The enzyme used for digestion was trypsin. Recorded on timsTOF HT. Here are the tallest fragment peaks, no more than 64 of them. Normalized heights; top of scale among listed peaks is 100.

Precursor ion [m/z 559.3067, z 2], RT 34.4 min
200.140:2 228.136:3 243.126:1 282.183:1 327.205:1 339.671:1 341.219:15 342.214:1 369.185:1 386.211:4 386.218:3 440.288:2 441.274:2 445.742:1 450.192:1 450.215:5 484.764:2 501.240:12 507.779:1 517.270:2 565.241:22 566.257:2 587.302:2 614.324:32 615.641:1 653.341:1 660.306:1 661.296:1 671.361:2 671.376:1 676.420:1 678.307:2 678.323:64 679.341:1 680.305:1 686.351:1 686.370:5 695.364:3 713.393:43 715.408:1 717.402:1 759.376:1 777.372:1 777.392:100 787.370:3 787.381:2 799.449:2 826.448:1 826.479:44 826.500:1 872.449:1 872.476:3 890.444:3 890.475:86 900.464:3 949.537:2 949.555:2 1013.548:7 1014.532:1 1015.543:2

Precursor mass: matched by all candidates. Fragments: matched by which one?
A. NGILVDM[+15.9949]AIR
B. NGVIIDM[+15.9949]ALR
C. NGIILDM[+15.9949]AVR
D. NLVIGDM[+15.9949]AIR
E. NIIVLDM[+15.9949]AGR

E fits best.

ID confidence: confident
Peaks accounted for: 200.14 a2+; 228.14 b2+; 339.67 y6++; 341.22 b3+; 386.22 y4-CH4SO+; 440.29 b4+; 441.27 int IVLD; 445.74 y8++; 450.22 y4+; 501.24 y5-CH4SO+; 565.24 y5+; 614.32 y6-CH4SO+; 660.31 y6-H2O+; 661.30 y6-NH3+; 678.32 y6+; 713.39 y7-CH4SO+; 759.38 y7-H2O+; 777.39 y7+; 826.48 y8-CH4SO+; 872.48 y8-H2O+; 890.48 y8+